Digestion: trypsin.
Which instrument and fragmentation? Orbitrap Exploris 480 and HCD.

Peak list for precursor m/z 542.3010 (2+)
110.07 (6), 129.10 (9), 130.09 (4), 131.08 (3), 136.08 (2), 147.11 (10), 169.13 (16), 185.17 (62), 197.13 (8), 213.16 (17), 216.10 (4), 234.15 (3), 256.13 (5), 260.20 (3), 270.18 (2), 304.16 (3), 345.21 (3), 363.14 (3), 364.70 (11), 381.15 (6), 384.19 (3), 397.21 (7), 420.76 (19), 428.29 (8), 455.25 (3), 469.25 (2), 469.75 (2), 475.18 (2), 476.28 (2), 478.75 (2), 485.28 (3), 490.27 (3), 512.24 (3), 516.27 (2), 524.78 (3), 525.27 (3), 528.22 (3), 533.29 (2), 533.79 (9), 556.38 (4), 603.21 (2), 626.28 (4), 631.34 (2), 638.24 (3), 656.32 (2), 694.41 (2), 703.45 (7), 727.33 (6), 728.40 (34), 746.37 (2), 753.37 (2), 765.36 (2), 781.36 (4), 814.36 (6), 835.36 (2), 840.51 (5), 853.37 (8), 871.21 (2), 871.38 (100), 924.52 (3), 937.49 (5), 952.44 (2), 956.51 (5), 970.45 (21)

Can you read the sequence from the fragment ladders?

The precursor appears at m/z 542.3010 with charge 2+; its neutral mass is 1082.587 Da.

Series: y; read from: C-terminus; start: water plus a proton (19.018):
y1 147.11: +128.09 = K
y2 260.20: +113.09 = L/I
y4 428.29: +168.09 = a gap consistent with A + P
y5 556.38: +128.09 = K
y6 703.45: +147.07 = F
y7 840.51: +137.06 = H
End of the y ladder to MH+: 243.08 = a gap consistent with D + Q, or E + N, or G + W

From a start of one proton (1.007), the b ions read from the N-terminal end:
b? 381.15: +380.14 = a stretch of undetermined residues
b? 528.22: +147.07 = F
b? 656.32: +128.10 = K
b? 753.37: +97.05 = P
b? 937.49: +184.12 = a gap consistent with A + L/I
From: last b ion; to: whole peptide (MH+ - H2O); difference: 128.09 = K

Between the cleavages of b 753.37 and y 260.20, by the precursor mass: 71.03 = A

So far the sequence reads [243.08 Da]HFKPALK, with masses in place of the unread parts. Mass does not tell L from I, so L stands for either.

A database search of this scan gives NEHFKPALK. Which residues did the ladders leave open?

243.08 = NE (calculated 243.086)
Peptide mass: 1082.587 Da (calculated).

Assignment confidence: confident, 99%
Peak labels: 110.07 [immonium H] | 129.10 [y(1)-H2O] | 130.09 [y(1)-NH3] | 147.11 [y(1)] | 216.10 [a(2)] | 260.20 [y(2)] | 270.18 [y(5)-NH3^2] | 363.14 [b(3)-H2O] | 381.15 [b(3)] | 420.76 [y(7)^2] | 428.29 [y(4)] | 469.25 [b(8)^2] | 469.75 [b(8)^2+i] | 476.28 [y(8)-H2O^2] | 485.28 [y(8)^2] | 528.22 [b(4)] | 533.29 [prec-H2O^2] | 533.79 [prec-NH3^2] | 556.38 [y(5)] | 656.32 [b(5)] | 703.45 [y(6)] | 753.37 [b(6)] | 840.51 [y(7)] | 937.49 [b(8)]
Further peaks fit a co-eluting peptide: IVGSTNDYSK (2+, m/z 542.27): 213.16 [b(2)] | 234.15 [y(2)] | 397.21 [y(3)] | 512.24 [y(4)] | 626.28 [y(5)] | 727.33 [y(6)] | 814.36 [y(7)] | 871.38 [y(8)] | 970.45 [y(9)]